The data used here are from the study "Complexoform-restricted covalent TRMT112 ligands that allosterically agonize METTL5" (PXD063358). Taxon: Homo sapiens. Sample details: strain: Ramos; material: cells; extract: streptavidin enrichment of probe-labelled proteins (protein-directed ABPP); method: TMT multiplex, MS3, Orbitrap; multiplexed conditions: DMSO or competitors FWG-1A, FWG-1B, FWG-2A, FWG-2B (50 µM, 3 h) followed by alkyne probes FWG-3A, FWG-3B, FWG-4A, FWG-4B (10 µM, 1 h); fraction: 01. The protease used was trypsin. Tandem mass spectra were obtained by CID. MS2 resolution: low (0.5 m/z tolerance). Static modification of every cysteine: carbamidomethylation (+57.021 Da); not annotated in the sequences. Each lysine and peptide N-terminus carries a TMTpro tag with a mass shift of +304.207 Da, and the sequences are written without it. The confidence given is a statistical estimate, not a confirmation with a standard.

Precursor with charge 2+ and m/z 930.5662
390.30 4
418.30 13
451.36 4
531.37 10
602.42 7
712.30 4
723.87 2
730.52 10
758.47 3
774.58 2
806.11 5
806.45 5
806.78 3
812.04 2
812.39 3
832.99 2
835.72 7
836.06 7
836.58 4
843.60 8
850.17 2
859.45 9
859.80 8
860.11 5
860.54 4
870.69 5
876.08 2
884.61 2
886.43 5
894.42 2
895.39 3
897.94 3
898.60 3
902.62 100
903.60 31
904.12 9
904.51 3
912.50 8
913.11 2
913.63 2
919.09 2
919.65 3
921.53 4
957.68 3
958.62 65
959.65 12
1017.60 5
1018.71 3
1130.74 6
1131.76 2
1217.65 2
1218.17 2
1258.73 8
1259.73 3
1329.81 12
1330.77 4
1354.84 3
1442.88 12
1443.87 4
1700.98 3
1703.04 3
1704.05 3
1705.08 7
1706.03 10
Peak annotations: 902.62 y8+, 1017.60 y9+ +D, 1130.74 y10+ +L, 1258.73 y11+ +Q, 1329.81 y12+ +A, 1442.88 y13+ +L, 418.30 b1+ +L, 531.37 b2+ +L, 602.42 b3+ +A, 730.52 b4+ +Q, 843.60 b5+ +L, 958.62 b6+ +D, 1354.84 b10+, 884.61 y8-H2O+, 390.30 a1+, 903.60 y8+ isotope, 959.65 b6+ isotope, 1018.71 y9+ isotope, 1131.76 y10+ isotope, 1259.73 y11+ isotope, 1330.77 y12+ isotope, 1443.87 y13+ isotope
Best hit: LLAQLDPSLVAFLR
Match probability: 0.99
Error: -1.4 ppm
Matched intensity: 66%
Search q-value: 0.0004
Stretches of unproven order: P7-V10, A11-R14